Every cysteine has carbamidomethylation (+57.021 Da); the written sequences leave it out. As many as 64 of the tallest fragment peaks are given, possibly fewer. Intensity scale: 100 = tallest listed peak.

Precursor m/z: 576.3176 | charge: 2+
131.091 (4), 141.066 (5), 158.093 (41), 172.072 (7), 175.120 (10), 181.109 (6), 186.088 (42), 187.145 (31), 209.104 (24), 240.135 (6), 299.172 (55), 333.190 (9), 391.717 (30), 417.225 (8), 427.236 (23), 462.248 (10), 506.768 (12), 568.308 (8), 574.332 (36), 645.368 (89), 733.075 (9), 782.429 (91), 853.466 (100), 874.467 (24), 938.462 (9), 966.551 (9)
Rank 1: NALAHALQSAR
Confidence: 99%
Theoretical neutral mass: 1150.6207 Da
Precursor error: -0.0 ppm
Bonds covered: 7 of 10
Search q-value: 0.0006
Peaks accounted for:
  175.12 y1+
  333.19 y3+
  574.33 y5+
  645.37 y6+
  782.43 y7+
  391.72 y7++
  853.47 y8+
  427.24 y8++
  966.55 y9+
  186.09 b2+
  299.17 b3+
  158.09 a2+
  181.11 internal-AH-CO
  209.10 internal-AH

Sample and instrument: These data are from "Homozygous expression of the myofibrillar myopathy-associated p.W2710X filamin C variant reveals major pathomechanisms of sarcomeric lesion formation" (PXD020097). Species of origin: Mus musculus. Experimental condition: material: soleus muscle fiber sarcoplasm, laser-microdissected; extract: tryptic digest. The peptides come from proteins digested with trypsin. Note that the instrument was Q Exactive.